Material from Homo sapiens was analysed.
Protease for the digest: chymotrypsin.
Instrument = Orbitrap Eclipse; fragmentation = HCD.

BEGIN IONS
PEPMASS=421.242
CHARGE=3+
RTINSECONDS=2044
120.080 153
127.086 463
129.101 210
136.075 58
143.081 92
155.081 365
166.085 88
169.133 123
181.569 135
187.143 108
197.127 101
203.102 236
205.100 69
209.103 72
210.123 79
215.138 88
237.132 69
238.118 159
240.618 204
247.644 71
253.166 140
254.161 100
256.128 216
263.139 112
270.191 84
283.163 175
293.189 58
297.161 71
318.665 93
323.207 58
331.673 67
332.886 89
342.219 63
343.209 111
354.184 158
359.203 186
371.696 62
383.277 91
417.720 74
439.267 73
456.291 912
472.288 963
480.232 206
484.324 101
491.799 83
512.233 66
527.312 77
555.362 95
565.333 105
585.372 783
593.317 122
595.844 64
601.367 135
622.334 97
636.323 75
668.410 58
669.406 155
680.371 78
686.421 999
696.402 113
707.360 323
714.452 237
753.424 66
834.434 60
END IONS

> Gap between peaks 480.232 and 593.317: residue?
The match is leucine or isoleucine (L/I): gap 113.085, residue mass 113.084.

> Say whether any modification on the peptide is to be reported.
Modifications to report: none.

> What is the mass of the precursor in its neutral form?
1260.704 Da, obtained as 3 × (m/z − 1.00728).

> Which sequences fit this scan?
AHRDINVPRAL (prob. 99%)

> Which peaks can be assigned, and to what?
b2 at 209.103, b4(2+) at 240.618, b5(2+) at 297.161, b6(2+) at 354.184, y4-NH3 at 439.267, y4 at 456.291, b4 at 480.232, y9(2+) at 527.312, y5 at 555.362, b5 at 593.317, y10(2+) at 595.844, y6 at 669.406, b6 at 707.360

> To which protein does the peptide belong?
Protein shisa-7 (SHISA7, A6NL88), residues 216 to 226.

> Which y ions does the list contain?
y4, y5, y6, y9 and y10.

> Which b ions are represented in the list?
b2, b4, b5 and b6.